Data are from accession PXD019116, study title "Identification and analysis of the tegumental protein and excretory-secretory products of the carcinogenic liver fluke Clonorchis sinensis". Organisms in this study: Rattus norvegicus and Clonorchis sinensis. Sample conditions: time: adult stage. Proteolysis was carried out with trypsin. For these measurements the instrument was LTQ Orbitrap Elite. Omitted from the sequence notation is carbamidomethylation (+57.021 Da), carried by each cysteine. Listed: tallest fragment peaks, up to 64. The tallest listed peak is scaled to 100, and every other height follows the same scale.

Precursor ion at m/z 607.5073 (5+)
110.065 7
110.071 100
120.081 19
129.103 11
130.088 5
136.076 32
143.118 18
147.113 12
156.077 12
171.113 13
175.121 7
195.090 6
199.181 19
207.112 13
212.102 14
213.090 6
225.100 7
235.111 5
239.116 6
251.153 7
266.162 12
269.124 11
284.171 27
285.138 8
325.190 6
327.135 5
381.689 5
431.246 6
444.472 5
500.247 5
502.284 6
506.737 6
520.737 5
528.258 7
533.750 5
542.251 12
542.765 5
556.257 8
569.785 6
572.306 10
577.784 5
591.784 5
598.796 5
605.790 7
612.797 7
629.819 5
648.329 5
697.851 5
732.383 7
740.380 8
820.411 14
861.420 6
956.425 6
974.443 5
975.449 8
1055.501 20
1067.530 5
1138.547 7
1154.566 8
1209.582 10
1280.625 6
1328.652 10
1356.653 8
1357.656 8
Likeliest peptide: VAYSHGQTQTHLAPGNIDDRVEAAAFHK [0.90]
Modifications: none | Explained intensity: 56% | Bond coverage: 9 of 27 | Measured neutral mass: 3032.500 Da
Identified fragments:
110.065 7 ?
110.071 100 immonium H
120.081 19 immonium F
129.103 11 y1-H2O
130.088 5 y1-NH3
136.076 32 immonium Y
143.118 18 a2
147.113 12 y1
156.077 12 ?
171.113 13 b2
175.121 7 ?
195.090 6 internal HG
199.181 19 ?
207.112 13 ?
212.102 14 ?
213.090 6 ?
225.100 7 internal SH
235.111 5 internal AY
239.116 6 internal TH
251.153 7 internal HL
266.162 12 y2-H2O
269.124 11 ?
284.171 27 y2
285.138 8 internal FH
325.190 6 ?
327.135 5 ?
381.689 5 ?
431.246 6 y3
444.472 5 ?
500.247 5 ?
502.284 6 y4
506.737 6 ?
520.737 5 ?
528.258 7 b10-H2O^2
533.750 5 ?
542.251 12 ?
542.765 5 ?
556.257 8 ?
569.785 6 ?
572.306 10 y10^2
577.784 5 ?
591.784 5 ?
598.796 5 ?
605.790 7 b11^2
612.797 7 ?
629.819 5 y11^2
648.329 5 ?
697.851 5 b13^2
732.383 7 ?
740.380 8 ?
820.411 14 y15^2
861.420 6 ?
956.425 6 ?
974.443 5 ?
975.449 8 ?
1055.501 20 b10-H2O
1067.530 5 ?
1138.547 7 ?
1154.566 8 ?
1209.582 10 ?
1280.625 6 ?
1328.652 10 ?
1356.653 8 ?
1357.656 8 ?